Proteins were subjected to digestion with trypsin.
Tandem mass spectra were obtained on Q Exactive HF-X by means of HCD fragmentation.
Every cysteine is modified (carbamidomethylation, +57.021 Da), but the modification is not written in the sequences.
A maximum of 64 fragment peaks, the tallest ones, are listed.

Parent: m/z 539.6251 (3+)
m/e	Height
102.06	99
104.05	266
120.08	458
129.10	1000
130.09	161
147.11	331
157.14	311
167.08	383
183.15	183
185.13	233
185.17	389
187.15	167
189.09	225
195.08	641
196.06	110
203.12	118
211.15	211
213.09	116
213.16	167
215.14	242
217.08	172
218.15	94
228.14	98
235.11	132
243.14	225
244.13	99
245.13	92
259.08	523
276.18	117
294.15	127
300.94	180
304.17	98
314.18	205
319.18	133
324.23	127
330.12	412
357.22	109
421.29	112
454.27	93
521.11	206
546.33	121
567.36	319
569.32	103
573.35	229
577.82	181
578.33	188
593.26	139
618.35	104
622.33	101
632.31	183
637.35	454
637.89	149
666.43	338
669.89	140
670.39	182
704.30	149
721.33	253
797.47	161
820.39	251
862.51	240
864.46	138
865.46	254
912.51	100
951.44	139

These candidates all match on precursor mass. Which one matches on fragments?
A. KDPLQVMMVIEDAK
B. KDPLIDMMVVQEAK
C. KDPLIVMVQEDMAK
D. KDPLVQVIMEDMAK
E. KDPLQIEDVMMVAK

KDPLIVMVQEDMAK, listed as C. Matching the b and y ions to the spectrum gives 5 for A, 4 for B, 10 for C, 5 for D and 4 for E.

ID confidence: almost certain, 99%
Fragment matches: y(1)+ (147.11), y(2)+ (218.15), y(5)+ (593.26), y(6)+ (721.33), y(7)+ (820.39), y(8)+ (951.44), b(2)+ (244.13), b(4)+ (454.27), b(5)+ (567.36), b(6)+ (666.43), b(7)+ (797.47), y(1)-H2O+ (129.10), y(1)-NH3+ (130.09), y(6)-NH3+ (704.30), E immonium (102.06), M immonium (104.05)